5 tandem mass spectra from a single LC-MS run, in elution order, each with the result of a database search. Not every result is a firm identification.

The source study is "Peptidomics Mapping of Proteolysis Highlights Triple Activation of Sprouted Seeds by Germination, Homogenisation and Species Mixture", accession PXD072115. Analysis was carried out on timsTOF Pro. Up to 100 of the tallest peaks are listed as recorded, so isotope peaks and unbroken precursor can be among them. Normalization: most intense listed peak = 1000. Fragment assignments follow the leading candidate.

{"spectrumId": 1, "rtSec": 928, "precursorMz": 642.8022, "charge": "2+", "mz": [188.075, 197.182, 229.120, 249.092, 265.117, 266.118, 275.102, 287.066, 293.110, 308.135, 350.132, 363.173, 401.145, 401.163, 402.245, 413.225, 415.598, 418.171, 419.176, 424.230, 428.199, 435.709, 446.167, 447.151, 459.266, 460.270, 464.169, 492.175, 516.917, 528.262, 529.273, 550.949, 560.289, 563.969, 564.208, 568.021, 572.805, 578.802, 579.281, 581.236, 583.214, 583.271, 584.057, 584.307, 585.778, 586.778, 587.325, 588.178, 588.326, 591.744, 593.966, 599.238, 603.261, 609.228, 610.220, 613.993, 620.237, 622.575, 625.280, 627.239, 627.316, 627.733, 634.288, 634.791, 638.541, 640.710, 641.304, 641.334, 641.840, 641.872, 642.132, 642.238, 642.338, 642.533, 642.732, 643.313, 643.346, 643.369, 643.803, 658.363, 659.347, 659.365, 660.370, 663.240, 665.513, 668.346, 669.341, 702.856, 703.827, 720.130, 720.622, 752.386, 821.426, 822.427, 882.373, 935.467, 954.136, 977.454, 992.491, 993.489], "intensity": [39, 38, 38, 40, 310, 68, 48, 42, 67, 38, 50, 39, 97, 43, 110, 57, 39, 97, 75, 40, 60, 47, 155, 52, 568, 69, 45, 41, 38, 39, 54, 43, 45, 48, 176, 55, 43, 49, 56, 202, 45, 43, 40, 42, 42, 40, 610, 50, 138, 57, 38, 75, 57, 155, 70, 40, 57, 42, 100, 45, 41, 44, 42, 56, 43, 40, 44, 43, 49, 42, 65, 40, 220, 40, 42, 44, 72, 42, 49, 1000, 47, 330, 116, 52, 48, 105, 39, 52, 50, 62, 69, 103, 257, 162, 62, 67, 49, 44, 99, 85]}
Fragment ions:
ion	m/z
y3+ +RVQ	402.25
y4+ +G	459.27
y5+ +Q	587.33
y6+ +A	658.36
y7+ +Y	821.43
y8+ +N	935.47
y9+ +G	992.49
b2+ +EY	293.11
b3+ +G	350.13
b5+ +NY	627.24
y2-NH3+	229.12
b2-H2O+	275.10
b4-H2O+	446.17
b4-NH3+	447.15
b5-H2O+	609.23
b5-NH3+	610.22
a2+	265.12
prec-NH3++	634.29
internal AQGR	413.23
a2+ M+1	266.12
y4+ M+1	460.27
y5+ M+1	588.33
prec-NH3++ M+1	634.79
y6+ M+1	659.37
y6+ M+2	660.37
y7+ M+1	822.43
y9+ M+1	993.49
First choice: EYGNYAQGRVQ [secure, 99%]
Cleavages seen: 7 of 10; Species: Cicer arietinum

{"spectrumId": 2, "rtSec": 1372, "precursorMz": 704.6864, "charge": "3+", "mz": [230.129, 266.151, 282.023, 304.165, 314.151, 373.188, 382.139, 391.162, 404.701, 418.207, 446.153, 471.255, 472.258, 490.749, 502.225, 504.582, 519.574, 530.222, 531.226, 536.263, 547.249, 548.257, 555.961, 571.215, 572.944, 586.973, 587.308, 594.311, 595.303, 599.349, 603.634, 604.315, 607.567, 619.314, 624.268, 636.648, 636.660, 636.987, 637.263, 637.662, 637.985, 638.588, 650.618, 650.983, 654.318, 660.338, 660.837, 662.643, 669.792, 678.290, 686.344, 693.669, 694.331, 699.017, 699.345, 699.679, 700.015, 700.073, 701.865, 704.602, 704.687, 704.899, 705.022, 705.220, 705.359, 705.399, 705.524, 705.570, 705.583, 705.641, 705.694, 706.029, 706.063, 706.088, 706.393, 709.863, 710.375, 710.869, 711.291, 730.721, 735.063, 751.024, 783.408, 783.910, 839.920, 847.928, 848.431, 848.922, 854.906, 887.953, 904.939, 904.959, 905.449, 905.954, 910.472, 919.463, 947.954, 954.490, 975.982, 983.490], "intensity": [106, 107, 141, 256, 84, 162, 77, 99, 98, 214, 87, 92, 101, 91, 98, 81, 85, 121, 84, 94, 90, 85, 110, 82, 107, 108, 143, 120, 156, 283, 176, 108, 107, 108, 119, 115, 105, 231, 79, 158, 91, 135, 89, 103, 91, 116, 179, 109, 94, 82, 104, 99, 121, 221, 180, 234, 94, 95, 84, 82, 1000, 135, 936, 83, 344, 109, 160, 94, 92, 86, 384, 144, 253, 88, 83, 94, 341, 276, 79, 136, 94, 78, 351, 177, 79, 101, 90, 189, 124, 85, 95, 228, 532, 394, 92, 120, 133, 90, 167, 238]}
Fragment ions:
ion	m/z
y4+	471.26
y5+ +K	599.35
y8++ +EHD	490.75
y11++ +NPK	660.34
y12++ +V	709.86
y13++ +F	783.41
y14++ +E	847.93
y15++ +N	904.96
y15+++	603.63
y16++ +V	954.49
y16+++	636.66
b3+ +FGV	304.17
b4+ +N	418.21
b5+ +E	547.25
b6+ +F	694.33
b16++	919.46
b17++ +Q	983.49
y10-H2O++	594.31
b5-NH3+	530.22
b16-H2O++	910.47
prec-NH3+++	699.02
prec+++	704.69
internal NEF	391.16
b5-NH3+ M+1	531.23
y11++ M+1	660.84
prec+++ M+1	705.02
prec+++ M+2	705.36
y13++ M+1	783.91
y14++ M+1	848.43
First choice: FGVNEFVNPKEHDKPVQQ [secure, 99%]
Cleavages seen: 11 of 17

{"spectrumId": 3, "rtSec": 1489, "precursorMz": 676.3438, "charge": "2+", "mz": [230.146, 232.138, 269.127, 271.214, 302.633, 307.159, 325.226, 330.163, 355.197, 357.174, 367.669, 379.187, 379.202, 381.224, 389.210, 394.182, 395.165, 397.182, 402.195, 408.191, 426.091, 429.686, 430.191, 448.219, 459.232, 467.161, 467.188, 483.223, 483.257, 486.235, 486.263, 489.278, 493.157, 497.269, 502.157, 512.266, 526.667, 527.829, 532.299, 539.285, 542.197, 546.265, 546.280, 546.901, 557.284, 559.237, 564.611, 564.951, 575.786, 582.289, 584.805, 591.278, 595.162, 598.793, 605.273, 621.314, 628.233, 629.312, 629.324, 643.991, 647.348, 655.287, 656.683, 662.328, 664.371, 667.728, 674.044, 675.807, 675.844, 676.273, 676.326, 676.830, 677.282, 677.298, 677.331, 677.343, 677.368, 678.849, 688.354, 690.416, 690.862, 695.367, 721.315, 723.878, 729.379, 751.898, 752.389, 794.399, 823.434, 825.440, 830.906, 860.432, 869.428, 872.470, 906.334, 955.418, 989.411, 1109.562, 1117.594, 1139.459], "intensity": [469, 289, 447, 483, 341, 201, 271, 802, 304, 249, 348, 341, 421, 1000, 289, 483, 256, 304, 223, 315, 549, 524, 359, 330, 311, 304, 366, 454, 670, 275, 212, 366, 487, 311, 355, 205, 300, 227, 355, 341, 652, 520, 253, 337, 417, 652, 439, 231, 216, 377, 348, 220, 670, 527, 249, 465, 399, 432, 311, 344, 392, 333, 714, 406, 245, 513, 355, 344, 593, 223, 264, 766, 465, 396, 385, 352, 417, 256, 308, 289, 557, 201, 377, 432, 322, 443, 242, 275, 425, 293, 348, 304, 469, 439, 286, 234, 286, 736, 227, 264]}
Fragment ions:
ion	m/z
y5+	532.30
y6+ +Y	695.37
y7+ +G	752.39
y8+ +A	823.43
y2-H2O+	230.15
y11-NH3++	546.27
b7-H2O+	582.29
First choice: GSVADVAGYVGQKT [favoured, 75%]

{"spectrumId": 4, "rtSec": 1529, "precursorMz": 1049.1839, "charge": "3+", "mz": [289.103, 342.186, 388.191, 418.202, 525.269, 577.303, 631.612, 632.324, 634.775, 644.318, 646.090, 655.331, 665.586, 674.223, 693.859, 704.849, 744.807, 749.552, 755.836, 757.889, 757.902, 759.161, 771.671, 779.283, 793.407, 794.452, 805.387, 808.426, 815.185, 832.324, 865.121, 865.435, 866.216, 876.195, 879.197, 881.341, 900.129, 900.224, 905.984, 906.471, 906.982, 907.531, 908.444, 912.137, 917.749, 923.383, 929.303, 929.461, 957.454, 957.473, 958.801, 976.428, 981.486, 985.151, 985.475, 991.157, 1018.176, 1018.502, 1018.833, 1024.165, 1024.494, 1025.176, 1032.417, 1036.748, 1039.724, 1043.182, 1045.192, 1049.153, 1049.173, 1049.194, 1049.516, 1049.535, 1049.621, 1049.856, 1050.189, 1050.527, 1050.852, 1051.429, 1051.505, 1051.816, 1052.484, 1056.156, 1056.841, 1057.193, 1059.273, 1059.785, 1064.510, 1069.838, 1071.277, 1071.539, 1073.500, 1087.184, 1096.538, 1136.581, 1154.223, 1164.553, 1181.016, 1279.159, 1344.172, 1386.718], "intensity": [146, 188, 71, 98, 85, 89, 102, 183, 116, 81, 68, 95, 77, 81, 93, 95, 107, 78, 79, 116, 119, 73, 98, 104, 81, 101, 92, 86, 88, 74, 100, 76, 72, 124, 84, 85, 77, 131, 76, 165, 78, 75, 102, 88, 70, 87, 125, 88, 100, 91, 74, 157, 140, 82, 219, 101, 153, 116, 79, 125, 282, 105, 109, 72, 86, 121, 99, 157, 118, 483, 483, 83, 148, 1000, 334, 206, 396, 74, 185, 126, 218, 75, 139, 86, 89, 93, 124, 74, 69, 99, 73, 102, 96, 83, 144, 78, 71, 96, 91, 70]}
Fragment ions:
ion	m/z
y7+	632.32
b13+	1386.72
b13++	693.86
b14++ +Q	757.89
b18++	957.47
b23++	1164.55
prec-H2O+++	1043.18
First choice: VKKPIENMTSSGNQVDQGGGSNVVSGIGETVG [uncertain, 60%]

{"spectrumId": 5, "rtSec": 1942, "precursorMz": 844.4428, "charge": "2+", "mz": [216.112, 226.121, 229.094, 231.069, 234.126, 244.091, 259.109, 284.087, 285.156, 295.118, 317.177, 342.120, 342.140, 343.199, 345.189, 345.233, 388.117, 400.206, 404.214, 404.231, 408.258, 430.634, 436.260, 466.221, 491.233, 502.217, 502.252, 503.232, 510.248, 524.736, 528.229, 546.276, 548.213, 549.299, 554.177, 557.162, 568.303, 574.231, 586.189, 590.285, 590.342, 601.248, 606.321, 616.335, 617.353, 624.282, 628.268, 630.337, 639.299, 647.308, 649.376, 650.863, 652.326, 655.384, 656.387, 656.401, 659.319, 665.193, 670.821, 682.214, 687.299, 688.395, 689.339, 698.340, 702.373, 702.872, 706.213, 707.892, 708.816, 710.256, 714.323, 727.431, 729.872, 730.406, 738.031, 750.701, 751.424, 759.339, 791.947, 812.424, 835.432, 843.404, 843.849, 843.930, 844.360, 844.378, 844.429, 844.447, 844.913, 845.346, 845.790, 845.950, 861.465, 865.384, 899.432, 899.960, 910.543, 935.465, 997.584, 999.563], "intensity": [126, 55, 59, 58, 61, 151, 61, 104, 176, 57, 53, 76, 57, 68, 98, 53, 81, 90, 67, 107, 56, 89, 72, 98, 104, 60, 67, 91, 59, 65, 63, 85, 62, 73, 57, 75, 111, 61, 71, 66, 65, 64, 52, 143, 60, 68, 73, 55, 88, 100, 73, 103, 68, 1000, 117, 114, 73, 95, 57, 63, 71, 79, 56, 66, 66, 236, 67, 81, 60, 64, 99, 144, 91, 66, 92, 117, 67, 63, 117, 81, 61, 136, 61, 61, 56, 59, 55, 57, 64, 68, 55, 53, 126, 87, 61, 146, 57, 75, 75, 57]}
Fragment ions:
ion	m/z
y7+	655.38
y10+ +ALA	910.54
y11+ +S	997.58
y15++	702.37
b3+ +NAV	285.16
prec-H2O++	835.43
prec++	844.45
y7+ M+1	656.39
First choice: NAVFGDSSALAPGGVRIG [probable, 85%]
Cleavages seen: 4 of 17